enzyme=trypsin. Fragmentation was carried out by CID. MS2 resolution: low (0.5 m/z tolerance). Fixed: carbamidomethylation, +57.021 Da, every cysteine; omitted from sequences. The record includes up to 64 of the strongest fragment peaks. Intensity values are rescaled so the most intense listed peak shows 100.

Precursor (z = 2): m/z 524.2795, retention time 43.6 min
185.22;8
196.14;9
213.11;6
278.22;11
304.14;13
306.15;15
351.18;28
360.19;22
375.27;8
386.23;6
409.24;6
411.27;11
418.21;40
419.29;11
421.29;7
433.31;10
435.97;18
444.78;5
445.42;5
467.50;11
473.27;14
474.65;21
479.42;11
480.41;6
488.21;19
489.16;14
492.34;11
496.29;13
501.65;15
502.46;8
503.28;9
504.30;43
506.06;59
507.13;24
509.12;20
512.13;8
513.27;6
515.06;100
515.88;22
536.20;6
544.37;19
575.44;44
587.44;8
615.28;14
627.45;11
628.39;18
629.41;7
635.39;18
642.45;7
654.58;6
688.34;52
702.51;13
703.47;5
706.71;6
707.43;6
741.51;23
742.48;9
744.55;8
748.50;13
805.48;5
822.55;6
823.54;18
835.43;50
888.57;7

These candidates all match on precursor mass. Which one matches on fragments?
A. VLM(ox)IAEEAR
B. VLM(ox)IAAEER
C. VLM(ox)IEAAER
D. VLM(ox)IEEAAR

VLM(ox)IAAEER, option B.

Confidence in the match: secure, 99%
Matched peaks: 185.22 a2 | 213.11 b2 | 304.14 y2 | 360.19 b3 | 409.24 y7-H2O++ | 418.21 y7++ | 433.31 y3 | 473.27 b4 | 504.30 y4 | 515.06 p-H2O++ | 544.37 b5 | 575.44 y5 | 587.44 a6 | 615.28 b6 | 688.34 y6 | 744.55 b7 | 835.43 y7